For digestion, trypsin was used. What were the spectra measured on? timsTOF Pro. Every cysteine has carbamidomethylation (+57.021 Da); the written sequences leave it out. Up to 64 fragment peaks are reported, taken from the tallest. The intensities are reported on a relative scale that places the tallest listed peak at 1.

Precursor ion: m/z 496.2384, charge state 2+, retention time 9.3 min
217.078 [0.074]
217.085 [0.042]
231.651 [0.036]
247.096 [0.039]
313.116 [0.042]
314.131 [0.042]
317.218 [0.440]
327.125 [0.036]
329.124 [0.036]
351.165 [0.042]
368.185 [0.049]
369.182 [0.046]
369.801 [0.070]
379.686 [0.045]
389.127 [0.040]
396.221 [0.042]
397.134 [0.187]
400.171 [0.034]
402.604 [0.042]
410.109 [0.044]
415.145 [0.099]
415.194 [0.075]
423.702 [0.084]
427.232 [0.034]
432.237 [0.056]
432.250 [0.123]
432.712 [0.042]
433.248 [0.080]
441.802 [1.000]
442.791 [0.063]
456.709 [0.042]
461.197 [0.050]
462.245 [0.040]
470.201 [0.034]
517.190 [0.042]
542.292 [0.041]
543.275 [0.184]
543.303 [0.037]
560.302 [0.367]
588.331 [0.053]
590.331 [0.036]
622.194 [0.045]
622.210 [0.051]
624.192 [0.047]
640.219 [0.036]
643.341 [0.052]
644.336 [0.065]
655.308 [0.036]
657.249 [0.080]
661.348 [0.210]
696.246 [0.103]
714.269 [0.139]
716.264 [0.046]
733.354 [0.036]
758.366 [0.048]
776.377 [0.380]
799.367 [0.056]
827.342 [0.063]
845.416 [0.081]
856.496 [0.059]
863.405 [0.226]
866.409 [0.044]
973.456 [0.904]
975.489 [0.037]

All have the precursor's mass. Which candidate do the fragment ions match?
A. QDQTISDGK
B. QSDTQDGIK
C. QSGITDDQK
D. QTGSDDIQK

B; QSDTQDGIK. Compare the matched b and y ions: 1 for A, 6 for B, 2 for C and 1 for D.

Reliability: very strong
Marked peaks: 317.218 = y3 | 432.250 = y4 | 560.302 = y5 | 661.348 = y6 | 776.377 = y7 | 863.405 = y8 | 542.292 = y5-H2O | 543.275 = y5-NH3 | 643.341 = y6-H2O | 758.366 = y7-H2O | 379.686 = y7-H2O++ | 423.702 = y8-NH3++ | 313.116 = b3-H2O | 415.145 = b4-NH3 | 657.249 = b6-H2O | 714.269 = b7-H2O | 827.342 = b8-H2O